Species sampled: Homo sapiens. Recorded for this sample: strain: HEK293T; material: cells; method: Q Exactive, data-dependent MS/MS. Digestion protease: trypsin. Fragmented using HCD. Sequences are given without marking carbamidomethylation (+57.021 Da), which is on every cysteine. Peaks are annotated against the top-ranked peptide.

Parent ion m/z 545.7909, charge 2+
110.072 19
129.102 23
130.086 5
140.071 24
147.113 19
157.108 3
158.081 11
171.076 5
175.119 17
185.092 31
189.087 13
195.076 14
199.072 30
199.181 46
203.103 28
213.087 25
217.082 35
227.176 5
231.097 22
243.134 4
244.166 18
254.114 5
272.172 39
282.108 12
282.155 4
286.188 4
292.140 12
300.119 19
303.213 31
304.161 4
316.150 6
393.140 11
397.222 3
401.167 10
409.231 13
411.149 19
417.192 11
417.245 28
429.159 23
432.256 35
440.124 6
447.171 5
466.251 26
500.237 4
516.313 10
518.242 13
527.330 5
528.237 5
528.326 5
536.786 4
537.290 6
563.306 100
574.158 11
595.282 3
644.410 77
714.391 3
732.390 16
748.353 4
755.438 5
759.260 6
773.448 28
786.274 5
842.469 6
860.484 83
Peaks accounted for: 147.11: y1 | 303.21: y2 | 432.26: y3 | 644.41: y5 | 773.45: y6 | 860.48: y7 | 231.10: b2 | 447.17: b4 | 129.10: y1-H2O | 130.09: y1-NH3 | 286.19: y2-NH3 | 527.33: y4-H2O | 755.44: y6-H2O | 842.47: y7-H2O | 213.09: b2-H2O | 300.12: b3-H2O | 429.16: b4-H2O | 528.24: b5-H2O | 203.10: a2 | 536.79: p-H2O^2 | 316.15: int(SEV)
Rank 1: ETSEVLERK (prob. 99%)
PTMs: none; Precursor mass error: +0.6 ppm; Intensity explained: 41%; Source protein: Phosphatase and actin regulator 4 (PHACTR4, Q8IZ21); Taxon: Homo sapiens; Observed mass: 1089.567 Da; Stretches of unproven order: E1-T2, V5-L6